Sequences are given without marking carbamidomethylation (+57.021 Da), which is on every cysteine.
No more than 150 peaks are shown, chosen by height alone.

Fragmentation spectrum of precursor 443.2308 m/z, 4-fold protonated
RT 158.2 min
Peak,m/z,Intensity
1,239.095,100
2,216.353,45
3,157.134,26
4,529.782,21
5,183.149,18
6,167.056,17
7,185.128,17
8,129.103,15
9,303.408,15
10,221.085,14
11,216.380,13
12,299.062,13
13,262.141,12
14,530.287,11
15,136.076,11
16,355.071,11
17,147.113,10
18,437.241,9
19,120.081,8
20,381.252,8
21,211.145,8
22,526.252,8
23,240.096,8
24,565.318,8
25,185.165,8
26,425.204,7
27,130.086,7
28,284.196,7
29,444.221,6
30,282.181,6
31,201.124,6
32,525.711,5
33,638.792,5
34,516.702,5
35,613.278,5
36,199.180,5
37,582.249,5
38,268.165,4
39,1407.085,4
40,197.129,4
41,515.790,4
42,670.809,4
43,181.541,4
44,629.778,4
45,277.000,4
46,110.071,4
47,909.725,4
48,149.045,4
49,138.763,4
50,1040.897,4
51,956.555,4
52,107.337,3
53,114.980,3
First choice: AIVPILLDANVSTYDK, carrying a calcium ion in place of two protons (+37.947 Da) at an undetermined site, probability 0.90
Measured neutral mass: 1768.894 Da
Peak labels: a2 = 157.134, b2 = 185.128, y1-H2O = 129.103, y2 = 262.141, immonium Y = 136.076, y1 = 147.113, b4 = 381.252, y4 = 526.252, y3 = 425.204, y1-NH3 = 130.086, b3 = 284.196, y9^2 = 525.711, y11^2 = 638.792, y9-H2O^2 = 516.702, y5 = 613.278, y10^2 = 582.249

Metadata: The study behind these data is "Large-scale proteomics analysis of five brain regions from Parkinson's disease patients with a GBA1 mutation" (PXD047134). The sample analysed here came from Homo sapiens. Conditions of this sample: material: brain tissue; clinical group: idiopathic Parkinson's disease. Protein cleavage by trypsin. Fragmentation: HCD; instrument: Q Exactive HF.